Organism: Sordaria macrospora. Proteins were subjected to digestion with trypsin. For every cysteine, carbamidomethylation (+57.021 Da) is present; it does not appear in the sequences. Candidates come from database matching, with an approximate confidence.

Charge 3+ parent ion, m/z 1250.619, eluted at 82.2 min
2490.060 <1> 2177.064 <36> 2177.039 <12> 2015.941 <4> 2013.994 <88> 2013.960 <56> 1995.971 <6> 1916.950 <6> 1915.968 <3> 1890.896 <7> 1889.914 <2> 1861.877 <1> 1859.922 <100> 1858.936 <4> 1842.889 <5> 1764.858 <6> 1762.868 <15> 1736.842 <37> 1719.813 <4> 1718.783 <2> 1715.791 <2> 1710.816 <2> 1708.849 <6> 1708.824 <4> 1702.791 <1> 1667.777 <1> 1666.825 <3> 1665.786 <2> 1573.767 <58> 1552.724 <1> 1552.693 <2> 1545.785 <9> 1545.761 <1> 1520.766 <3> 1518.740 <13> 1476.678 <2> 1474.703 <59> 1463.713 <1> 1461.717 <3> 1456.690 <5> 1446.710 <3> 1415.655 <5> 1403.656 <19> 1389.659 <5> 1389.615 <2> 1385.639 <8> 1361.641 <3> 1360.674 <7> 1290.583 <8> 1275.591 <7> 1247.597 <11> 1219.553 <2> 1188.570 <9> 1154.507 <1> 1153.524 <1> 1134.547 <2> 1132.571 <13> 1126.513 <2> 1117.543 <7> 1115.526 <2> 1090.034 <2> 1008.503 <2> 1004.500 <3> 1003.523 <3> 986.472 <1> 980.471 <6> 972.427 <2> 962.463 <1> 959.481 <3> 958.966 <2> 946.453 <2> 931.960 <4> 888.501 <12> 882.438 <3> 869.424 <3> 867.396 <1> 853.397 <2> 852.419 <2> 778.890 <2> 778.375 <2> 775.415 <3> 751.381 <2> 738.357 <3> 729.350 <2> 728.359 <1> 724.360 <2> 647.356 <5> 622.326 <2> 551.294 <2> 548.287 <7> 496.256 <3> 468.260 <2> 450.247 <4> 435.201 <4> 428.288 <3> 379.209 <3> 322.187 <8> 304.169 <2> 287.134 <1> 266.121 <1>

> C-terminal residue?
R, that is, arginine.

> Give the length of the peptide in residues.
Its length is 35 residues.

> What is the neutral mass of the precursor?
With 1.00728 as the proton mass, (m/z − 1.00728) × 3 = 3748.835 Da.

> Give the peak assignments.
287.13: y2-NH3, 322.19: b3, 379.21: b4, 435.20: y3, 450.25: b5, 496.26: PGPPF internal, 548.29: y4, 551.29: b6, 622.33: b7, 647.36: y5, 729.35: b15-NH3++, 751.38: b8, 775.42: y6, 778.38: b16-H2O++, 778.89: b16-NH3++, 852.42: b9, 888.50: y7, 958.97: y17++, 962.46: b10-H2O, 980.47: b10, 1003.52: y8, 1115.53: y9-NH3, 1117.54: b11, 1132.57: y9, 1188.57: b12, 1247.60: y10, 1275.59: b13, 1360.67: y11, 1385.64: b14-H2O, 1403.66: b14, 1446.71: a15, 1456.69: b15-H2O, 1461.72: y12, 1474.70: b15, 1518.74: y13, 1545.79: a16, 1573.77: b16, 1665.79: y14, 1708.85: a17, 1719.81: b17-NH3, 1736.84: b17, 1762.87: y15, 1842.89: y16-NH3, 1859.92: y16, 1890.90: b19, 1916.95: y17, 1995.97: y18-H2O, 2013.99: y18, 2177.06: y19

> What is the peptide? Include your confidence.
LAHGATAETQHASQAVYPGPPFGTLDEDLQVLMER, firm, 99%

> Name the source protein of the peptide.
Mitochondrial acidic protein MAM33 (SMACR_06428, A0A8S8ZDT6), residues 199 to 233.